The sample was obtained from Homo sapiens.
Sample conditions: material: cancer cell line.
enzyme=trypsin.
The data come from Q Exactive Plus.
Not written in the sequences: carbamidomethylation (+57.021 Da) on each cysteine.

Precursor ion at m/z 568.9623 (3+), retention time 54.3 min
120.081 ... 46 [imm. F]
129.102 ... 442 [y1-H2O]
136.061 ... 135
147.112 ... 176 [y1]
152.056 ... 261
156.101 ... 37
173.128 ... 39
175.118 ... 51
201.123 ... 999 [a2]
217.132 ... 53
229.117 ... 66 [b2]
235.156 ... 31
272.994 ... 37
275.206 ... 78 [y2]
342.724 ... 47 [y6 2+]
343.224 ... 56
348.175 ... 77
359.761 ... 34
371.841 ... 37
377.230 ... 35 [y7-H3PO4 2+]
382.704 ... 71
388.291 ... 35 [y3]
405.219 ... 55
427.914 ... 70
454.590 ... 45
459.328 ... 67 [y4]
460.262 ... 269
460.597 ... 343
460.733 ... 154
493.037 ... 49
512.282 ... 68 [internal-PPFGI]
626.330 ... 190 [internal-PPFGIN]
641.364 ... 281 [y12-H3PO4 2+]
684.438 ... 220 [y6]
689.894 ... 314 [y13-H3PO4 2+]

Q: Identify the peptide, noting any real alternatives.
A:
* DLPPFGINS[Phospho]PQALKK: 0.99